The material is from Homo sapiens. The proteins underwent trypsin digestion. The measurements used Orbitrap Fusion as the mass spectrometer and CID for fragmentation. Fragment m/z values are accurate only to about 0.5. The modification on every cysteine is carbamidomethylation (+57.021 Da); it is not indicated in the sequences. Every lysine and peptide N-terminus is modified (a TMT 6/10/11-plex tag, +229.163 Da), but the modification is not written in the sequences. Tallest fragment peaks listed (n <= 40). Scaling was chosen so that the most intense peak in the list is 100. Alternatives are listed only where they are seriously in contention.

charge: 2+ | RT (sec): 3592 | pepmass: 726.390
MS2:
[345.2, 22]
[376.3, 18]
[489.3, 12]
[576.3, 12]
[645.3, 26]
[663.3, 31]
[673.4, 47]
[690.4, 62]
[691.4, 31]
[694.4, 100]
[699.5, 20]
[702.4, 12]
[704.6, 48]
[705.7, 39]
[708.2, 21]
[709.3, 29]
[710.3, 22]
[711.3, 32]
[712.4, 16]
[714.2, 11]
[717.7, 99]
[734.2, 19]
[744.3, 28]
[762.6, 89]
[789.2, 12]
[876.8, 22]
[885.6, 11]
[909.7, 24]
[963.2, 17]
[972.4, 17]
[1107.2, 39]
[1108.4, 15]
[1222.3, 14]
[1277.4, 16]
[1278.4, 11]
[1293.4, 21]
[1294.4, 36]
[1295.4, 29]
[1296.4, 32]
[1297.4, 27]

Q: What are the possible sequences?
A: DGSSSVPLSFAR, probability 99%

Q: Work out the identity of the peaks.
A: {"b1+": 345.2, "y3-NH3+": 376.3, "b3+": 489.3, "b4+": 576.3, "b5-H2O+": 645.3, "b5+": 663.3, "y6+": 690.4, "y6+ M+1": 691.4, "parent-H2O++": 717.7, "b6-H2O+": 744.3, "b6+": 762.6, "y7+": 789.2, "b8+": 972.4, "y11+": 1107.2, "y11+ M+1": 1108.4}

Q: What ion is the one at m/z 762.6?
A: The peak at m/z 762.6 belongs to b6+, i.e. the first 6 residues (DGSSSV), charge 1+.

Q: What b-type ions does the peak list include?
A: b1, b3, b4, b5, b6 and b8.